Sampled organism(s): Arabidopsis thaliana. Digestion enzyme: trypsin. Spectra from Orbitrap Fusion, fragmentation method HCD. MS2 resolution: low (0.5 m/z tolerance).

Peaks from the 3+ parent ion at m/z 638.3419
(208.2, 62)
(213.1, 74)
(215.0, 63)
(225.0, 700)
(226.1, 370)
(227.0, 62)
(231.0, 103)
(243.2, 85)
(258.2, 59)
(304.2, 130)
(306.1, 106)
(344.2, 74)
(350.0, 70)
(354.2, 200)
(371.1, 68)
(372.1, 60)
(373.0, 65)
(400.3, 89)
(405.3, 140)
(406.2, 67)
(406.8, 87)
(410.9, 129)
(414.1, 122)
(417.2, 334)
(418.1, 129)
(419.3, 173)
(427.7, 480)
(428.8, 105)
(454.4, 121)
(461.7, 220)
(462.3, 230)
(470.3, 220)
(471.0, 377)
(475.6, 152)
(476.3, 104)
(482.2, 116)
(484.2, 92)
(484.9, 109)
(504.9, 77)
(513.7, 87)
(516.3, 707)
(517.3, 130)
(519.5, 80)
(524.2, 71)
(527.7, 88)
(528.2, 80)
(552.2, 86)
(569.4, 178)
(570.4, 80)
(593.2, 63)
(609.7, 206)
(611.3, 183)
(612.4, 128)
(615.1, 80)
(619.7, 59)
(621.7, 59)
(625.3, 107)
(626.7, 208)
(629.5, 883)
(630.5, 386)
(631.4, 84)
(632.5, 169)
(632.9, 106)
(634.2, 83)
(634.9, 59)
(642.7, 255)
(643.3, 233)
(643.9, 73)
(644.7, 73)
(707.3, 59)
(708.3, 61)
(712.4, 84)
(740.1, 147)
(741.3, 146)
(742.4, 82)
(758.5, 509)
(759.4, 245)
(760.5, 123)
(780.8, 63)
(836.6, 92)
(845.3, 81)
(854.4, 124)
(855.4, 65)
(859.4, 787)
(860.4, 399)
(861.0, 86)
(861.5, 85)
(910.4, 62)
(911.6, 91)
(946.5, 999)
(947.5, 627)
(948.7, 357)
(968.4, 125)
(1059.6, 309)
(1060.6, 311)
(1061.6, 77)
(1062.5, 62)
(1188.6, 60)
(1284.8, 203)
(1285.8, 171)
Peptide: SHEKFPQLSTEIVLER
How sure: near certain, 99%
Other possibilities: n/a
Modifications: none
Matched intensity: 56%
Bond coverage: 12 of 15
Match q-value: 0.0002
Precursor neutral mass: 1912.004 Da
Termini: one end was not made by the enzyme
Order not shown by the fragments: S1-H2, P6-Q7, E15-R16
Matched peaks:
225.0 b2
304.2 y2
354.2 b3
400.3 y3-NH3
417.2 y3
418.1 y3 M+1
427.7 b7^2
482.2 b4
484.2 b8^2
516.3 y4
517.3 y4 M+1
527.7 b9^2
569.4 b10-H2O^2
611.3 b5-H2O or y5-H2O
629.5 y5
630.5 y5 M+1
632.5 precursor-H2O^3
642.7 b11^2 or y11^2
708.3 b6-H2O
758.5 y6
759.4 y6 M+1
845.3 y14^2
854.4 b7
855.4 b7 M+1
859.4 y7
860.4 y7 M+1
861.0 b15-H2O^2
946.5 y8
947.5 y8 M+1
1059.6 y9
1284.8 y11
1285.8 y11 M+1